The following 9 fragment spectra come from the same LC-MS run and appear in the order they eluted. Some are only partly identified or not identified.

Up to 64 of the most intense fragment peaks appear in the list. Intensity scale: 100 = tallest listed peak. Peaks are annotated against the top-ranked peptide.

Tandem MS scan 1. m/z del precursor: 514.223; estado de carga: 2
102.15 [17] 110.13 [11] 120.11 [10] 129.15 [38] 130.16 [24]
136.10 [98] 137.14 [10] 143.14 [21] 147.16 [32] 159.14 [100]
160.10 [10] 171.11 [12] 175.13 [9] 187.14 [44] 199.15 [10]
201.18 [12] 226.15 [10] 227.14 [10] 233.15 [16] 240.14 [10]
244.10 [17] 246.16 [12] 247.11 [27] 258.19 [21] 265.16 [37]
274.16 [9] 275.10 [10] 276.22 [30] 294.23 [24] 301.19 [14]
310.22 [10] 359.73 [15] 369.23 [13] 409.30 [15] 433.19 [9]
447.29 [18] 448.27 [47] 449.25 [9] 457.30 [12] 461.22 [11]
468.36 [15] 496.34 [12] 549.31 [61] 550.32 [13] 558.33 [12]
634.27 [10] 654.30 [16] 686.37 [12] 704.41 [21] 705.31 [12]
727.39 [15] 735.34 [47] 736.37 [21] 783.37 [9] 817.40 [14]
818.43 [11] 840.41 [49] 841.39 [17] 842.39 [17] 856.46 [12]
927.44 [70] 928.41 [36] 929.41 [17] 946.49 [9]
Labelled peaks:
147.16 → y1 +K
276.22 → y2 +E
448.27 → y4 +GD
549.31 → y5 +T
735.34 → y6 +W
129.15 → y1-H2O
258.19 → y2-H2O
461.22 → b3-H2O
102.15 → a1
265.16 → a2
275.10 → b2-H2O or y5++
136.10 → Imm-Y
159.14 → Imm-W
449.25 → y4 isotope
550.32 → y5 isotope
736.37 → y6 isotope
Shortlist:
- EYWTGDEK (confidence 99%)
Formula: C46H62N10O17; Calculated monoisotopic mass: 1026.4294 Da; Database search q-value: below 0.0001; Residues the ladder does not order: E1-Y2, G5-D6

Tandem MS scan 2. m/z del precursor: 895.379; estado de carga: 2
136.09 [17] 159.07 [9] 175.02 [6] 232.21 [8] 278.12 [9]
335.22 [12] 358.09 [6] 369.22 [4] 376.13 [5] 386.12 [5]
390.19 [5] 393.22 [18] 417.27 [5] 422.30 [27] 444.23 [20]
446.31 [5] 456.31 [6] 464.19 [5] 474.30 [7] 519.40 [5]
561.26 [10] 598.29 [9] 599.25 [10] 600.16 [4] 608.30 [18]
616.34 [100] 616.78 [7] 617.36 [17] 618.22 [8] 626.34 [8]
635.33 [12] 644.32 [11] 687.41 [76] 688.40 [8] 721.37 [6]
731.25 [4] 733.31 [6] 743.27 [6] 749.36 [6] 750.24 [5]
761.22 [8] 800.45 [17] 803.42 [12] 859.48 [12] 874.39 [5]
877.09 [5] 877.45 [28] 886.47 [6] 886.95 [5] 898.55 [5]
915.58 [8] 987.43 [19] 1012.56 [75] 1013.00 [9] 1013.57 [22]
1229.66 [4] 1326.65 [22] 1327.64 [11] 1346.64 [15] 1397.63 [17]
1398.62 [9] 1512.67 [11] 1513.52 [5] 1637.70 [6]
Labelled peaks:
175.02 → y1 +R
232.21 → y2 +G
444.23 → y4 +PD
803.42 → y7 +PFD
1326.65 → y11
464.19 → b4
987.43 → b8
616.34 → b10++ +PF
1346.64 → b11 +D
393.22 → y7-H2O++
519.40 → y9-H2O++
390.19 → b3-NH3
446.31 → b4-H2O
561.26 → b5-H2O
886.47 → parent-H2O++
136.09 → Imm-Y
1327.64 → y11 isotope
Shortlist:
- ENYGDRHDPFDPDGR (confidence 80%)

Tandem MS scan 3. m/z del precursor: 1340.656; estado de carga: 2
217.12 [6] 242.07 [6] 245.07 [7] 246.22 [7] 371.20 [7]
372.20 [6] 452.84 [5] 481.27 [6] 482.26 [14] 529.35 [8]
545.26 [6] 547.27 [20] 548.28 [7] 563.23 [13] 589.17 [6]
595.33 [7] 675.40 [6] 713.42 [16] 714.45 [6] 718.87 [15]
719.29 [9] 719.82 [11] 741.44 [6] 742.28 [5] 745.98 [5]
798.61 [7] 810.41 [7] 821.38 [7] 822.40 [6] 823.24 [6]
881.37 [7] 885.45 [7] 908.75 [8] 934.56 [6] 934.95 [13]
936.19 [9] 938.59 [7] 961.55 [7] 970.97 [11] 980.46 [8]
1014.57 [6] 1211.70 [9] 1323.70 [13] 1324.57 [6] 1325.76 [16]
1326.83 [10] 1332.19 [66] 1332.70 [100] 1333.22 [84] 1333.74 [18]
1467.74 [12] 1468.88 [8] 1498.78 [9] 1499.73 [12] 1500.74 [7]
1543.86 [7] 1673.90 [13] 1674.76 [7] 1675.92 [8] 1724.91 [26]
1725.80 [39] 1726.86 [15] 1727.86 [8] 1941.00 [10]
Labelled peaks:
246.22 → y2 +AR
713.42 → y6
885.45 → y8 +AT
1014.57 → y9 +E
1498.78 → y13
1724.91 → y15 +PE
242.07 → b2 +QI
741.44 → b6
961.55 → y17-H2O++
481.27 → b4-H2O
482.26 → b4-NH3
595.33 → b5-NH3
810.41 → b7-H2O
938.59 → b8-H2O
714.45 → y6 isotope
Shortlist:
- QIQELESKPEPEEEEATPEQLAR (confidence 90%)
Formula: C113H182N30O45; Calculated monoisotopic mass: 2679.2875 Da; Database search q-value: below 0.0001; Residues the ladder does not order: Q1-I2, Q3-E6, S7-K8, P9-E10, P11-E14, A16-T17, P18-L21, A22-R23

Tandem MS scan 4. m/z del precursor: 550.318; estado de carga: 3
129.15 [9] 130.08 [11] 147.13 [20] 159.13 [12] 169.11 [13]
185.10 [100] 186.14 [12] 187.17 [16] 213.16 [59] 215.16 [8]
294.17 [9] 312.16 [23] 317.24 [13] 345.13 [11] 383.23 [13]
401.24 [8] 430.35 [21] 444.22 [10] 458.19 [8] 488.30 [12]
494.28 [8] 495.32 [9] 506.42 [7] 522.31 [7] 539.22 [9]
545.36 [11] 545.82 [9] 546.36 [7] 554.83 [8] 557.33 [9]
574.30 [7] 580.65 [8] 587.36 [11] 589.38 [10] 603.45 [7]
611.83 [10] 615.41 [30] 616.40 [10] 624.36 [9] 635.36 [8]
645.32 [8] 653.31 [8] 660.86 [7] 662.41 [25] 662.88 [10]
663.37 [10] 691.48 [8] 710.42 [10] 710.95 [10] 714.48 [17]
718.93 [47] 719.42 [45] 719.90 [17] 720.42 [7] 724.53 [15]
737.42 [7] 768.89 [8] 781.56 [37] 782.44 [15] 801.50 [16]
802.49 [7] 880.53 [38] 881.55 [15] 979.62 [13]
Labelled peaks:
147.13 → y1 +K
488.30 → y4 +NNL
587.36 → y5 +V
724.53 → y6 +H
781.56 → y7 +G
880.53 → y8 +V
979.62 → y9 +V
611.83 → y11++ +DQ
662.41 → y12++ +T
718.93 → y13++ +I
213.16 → b2 +IV
129.15 → y1-H2O
130.08 → y1-NH3
185.10 → a2
294.17 → y5++ or y8+++
782.44 → y7 isotope
881.55 → y8 isotope
Shortlist:
- IVITDQVVGHVNNLK (confidence 99%)
Formula: C73H125N21O22; Calculated monoisotopic mass: 1647.9308 Da; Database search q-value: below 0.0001; Residues the ladder does not order: I1-V2, D5-Q6, N12-L14

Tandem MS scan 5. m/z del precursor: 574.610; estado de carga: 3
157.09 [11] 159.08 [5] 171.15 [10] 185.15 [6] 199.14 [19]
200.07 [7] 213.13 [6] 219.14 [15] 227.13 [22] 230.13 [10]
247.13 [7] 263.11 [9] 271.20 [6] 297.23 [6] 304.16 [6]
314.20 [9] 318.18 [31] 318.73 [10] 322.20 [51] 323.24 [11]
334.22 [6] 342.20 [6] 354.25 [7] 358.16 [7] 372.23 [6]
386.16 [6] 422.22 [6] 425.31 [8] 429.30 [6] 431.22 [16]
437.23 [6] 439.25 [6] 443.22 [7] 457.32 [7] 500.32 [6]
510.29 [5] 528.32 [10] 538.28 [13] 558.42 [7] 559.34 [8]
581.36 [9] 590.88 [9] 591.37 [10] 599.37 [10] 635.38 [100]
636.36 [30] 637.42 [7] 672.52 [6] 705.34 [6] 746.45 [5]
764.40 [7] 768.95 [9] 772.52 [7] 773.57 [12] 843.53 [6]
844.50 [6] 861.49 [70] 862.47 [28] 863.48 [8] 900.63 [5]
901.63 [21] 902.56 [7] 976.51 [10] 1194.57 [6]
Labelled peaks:
322.20 → y2 +FR
437.23 → y3 +D
219.14 → y3++
538.28 → y4 +T
635.38 → y5 +P
318.18 → y5++
764.40 → y6 +E
976.51 → y8 +DP
1194.57 → y10 +AF
157.09 → b2 +GV
386.16 → b5 +TGA
457.32 → b6 +A
528.32 → b7 +A
599.37 → b8 +A
746.45 → b9 +F
304.16 → y2-H2O
297.23 → b4-H2O
439.25 → b6-H2O
510.29 → b7-H2O
581.36 → b8-H2O
230.13 → a3
429.30 → a6
500.32 → a7
431.22 → b10++ or y7++
861.49 → y7 or b10
636.36 → y5 isotope
Shortlist:
- GVTGAAAAFDPEPTDFR (confidence 99%)
Formula: C76H112N20O26; Calculated monoisotopic mass: 1720.8057 Da; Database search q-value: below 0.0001; Residues the ladder does not order: G1-V2, T3-A5, D10-P11, F16-R17

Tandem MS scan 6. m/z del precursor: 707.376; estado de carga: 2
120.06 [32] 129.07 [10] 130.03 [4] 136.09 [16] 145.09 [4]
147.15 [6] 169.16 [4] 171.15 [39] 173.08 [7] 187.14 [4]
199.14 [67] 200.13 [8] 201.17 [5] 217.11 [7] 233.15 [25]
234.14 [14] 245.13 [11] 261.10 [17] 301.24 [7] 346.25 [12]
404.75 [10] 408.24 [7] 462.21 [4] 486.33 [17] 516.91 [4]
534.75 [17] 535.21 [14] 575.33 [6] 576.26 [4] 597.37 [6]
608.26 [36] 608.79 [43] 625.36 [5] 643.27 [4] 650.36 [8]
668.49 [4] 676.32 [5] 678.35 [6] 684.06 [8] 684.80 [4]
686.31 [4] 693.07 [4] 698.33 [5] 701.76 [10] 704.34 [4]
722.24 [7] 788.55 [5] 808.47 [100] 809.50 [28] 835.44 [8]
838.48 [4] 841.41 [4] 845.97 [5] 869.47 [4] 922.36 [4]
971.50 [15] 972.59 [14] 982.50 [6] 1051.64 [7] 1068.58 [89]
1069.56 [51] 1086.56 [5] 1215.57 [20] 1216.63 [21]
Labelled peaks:
147.15 → y1 +K
234.14 → y2 +S
597.37 → y5 +SYI
808.47 → y7 +PN
404.75 → y7++
971.50 → y8 +Y
486.33 → y8++
1068.58 → y9 +P
534.75 → y9++
1215.57 → y10 +F
608.79 → y10++
199.14 → b2 +VV
346.25 → b3 +F
129.07 → y1-H2O
217.11 → y2-NH3
171.15 → a2
120.06 → Imm-F
136.09 → Imm-Y
809.50 → y7 isotope
1069.56 → y9 isotope
Shortlist:
- VVFPYPNSYISK (confidence 99%)
Formula: C69H100N14O18; Calculated monoisotopic mass: 1412.7340 Da; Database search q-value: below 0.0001; Residues the ladder does not order: P6-N7, S8-I10

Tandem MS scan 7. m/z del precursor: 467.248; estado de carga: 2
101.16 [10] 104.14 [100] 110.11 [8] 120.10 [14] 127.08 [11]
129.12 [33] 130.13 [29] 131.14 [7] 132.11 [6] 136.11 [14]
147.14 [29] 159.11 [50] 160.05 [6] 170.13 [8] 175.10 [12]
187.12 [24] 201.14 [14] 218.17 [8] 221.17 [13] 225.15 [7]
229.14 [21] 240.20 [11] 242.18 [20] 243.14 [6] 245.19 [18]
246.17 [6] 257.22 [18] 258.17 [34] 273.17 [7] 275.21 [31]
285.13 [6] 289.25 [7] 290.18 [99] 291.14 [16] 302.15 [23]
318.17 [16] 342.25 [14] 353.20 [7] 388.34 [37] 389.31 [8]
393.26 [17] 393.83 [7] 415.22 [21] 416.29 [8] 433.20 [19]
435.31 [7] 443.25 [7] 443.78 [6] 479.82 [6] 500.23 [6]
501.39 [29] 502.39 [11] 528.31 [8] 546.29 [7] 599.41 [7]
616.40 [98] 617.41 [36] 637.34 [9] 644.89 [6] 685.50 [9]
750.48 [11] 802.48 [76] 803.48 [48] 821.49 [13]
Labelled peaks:
147.14 → y1 +K
275.21 → y2 +Q
388.34 → y3 +L
501.39 → y4 +I
616.40 → y5 +D
802.48 → y6 +W
318.17 → b2 +MW
433.20 → b3 +D
546.29 → b4 +I
129.12 → y1-H2O
257.22 → y2-H2O
258.17 → y2-NH3
599.41 → y5-NH3
415.22 → b3-H2O
528.31 → b4-H2O
290.18 → a2
159.11 → Imm-W
389.31 → y3 isotope
416.29 → b3-H2O isotope
502.39 → y4 isotope
617.41 → y5 isotope
803.48 → y6 isotope
Shortlist:
- MWDILQK (confidence 99%)
Formula: C43H68N10O11S; Calculated monoisotopic mass: 932.4790 Da; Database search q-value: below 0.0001; Residues the ladder does not order: none

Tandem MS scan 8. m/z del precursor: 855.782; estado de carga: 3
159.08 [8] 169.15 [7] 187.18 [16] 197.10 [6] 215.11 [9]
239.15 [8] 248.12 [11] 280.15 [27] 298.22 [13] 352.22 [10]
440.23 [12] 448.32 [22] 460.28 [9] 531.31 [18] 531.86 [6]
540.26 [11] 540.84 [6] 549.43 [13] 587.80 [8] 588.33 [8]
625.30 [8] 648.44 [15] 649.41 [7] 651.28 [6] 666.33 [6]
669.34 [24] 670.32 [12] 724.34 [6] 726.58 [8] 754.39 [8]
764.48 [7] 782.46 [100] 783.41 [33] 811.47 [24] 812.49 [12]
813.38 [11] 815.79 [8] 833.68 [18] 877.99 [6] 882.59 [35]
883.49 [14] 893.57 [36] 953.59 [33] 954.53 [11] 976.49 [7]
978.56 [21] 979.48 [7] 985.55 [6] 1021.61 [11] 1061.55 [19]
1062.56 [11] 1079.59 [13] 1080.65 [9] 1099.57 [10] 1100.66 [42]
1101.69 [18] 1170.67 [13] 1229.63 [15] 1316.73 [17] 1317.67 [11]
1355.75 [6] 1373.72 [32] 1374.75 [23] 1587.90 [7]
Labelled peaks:
248.12 → y2 +TK
448.32 → y4 +SI
549.43 → y5 +T
648.44 → y6 +V
811.47 → y7 +Y
882.59 → y8 +A
953.59 → y9 +A
1100.66 → y10 +F
1229.63 → y11 +E
1316.73 → y12 +S
1373.72 → y13 +G
1587.90 → y15 +TL
239.15 → b2 +TH
352.22 → b3 +L
669.34 → b6 +MDA
782.46 → b7 +L
440.23 → b8++ +P
978.56 → b9 +V
1079.59 → b10 +T
540.26 → b10++
625.30 → b12++ +LG
877.99 → b17++
531.31 → y5-H2O
1355.75 → y13-H2O
651.28 → b6-H2O
764.48 → b7-H2O
1061.55 → b10-H2O
724.34 → b14-H2O++
833.68 → b16-H2O++
754.39 → a7
649.41 → y6 isotope
670.32 → b6 isotope
783.41 → b7 isotope
812.49 → y7 isotope
883.49 → y8 isotope
954.53 → y9 isotope
979.48 → b9 isotope
1062.56 → b10-H2O isotope
1080.65 → b10 isotope
1101.69 → y10 isotope
1317.67 → y12 isotope
1374.75 → y13 isotope
Shortlist:
- THLMDALPVTLGSEFAAYVTSITK (confidence 99%)
Formula: C116H185N27O36S; Calculated monoisotopic mass: 2564.3196 Da; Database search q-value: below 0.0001; Residues the ladder does not order: T1-H2, M4-A6, S21-I22, T23-K24

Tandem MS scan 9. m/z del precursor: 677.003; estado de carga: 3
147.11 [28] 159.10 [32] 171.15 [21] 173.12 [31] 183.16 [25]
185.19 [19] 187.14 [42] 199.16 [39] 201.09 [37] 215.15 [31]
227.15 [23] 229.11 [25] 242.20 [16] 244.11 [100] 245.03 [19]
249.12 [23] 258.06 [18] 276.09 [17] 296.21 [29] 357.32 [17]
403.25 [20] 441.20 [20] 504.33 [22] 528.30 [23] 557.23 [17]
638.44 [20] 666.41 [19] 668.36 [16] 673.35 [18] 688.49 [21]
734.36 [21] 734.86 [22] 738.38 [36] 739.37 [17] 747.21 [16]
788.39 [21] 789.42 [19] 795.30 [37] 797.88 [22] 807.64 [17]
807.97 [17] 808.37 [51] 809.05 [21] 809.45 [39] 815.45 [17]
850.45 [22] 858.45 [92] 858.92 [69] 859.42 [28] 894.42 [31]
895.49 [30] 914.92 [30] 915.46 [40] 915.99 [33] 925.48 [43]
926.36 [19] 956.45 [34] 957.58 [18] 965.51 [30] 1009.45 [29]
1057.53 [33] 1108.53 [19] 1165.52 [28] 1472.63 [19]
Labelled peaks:
147.11 → y1 +K
244.11 → y2 +P
357.32 → y3 +L
673.35 → y6 +SND
788.39 → y7 +D
925.48 → y8 +H
734.36 → y13++
808.37 → y14++ +F
858.45 → y15++ +T
914.92 → y16++ +I
965.51 → y17++ +T
201.09 → b2 +VT
227.15 → y2-NH3
183.16 → b2-H2O
296.21 → b3-H2O
173.12 → a2
926.36 → y8 isotope
Shortlist:
- VTITFDADLQHDSNDLPK (confidence 99%)
Formula: C88H137N23O32; Calculated monoisotopic mass: 2027.9800 Da; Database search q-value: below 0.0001; Residues the ladder does not order: D6-Q10, S13-D15

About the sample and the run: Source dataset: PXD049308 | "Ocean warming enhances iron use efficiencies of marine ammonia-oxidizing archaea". Material from Nitrosopumilus maritimus SCM1 was analysed. The protease used was trypsin. Mass spectrometer: Orbitrap Fusion. Fragment masses are of low resolution, good to about 0.5 m/z.